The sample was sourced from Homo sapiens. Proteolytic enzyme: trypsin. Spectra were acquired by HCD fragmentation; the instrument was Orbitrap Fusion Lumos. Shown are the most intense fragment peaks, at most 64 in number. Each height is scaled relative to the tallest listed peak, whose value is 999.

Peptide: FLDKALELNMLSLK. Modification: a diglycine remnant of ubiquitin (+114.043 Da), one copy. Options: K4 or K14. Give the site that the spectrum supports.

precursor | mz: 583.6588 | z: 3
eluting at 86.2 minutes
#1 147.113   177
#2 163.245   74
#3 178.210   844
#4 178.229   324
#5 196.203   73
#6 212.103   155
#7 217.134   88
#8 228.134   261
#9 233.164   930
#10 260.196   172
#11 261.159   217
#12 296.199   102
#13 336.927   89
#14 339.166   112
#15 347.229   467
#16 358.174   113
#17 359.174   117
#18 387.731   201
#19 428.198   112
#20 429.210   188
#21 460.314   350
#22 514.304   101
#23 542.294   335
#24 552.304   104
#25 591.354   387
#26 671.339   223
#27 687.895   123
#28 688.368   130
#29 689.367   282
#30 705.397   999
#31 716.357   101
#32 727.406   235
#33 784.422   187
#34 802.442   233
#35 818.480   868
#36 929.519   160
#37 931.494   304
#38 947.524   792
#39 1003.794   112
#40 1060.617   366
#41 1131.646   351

FLDK(+114.04)ALELNMLSLK, modified at K4. It is K4, and not K14, that fits y3 at 347.229, y7 at 818.480 and y8 at 947.524.

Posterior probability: 99%
Interpreted peaks:
y1	147.113
internal-LN	228.134
a2	233.164
y2	260.196
b2	261.159
y3	347.229
b3-H2O	358.174
internal-LNM	359.174
internal-DK(+114.04)A	429.210
y4	460.314
internal-LDK(+114.04)A	542.294
y5	591.354
y6-NH3	688.368
b5	689.367
y6	705.397
b6	802.442
y7	818.480
y8-H2O	929.519
b7	931.494
y8	947.524
y9	1060.617
y10	1131.646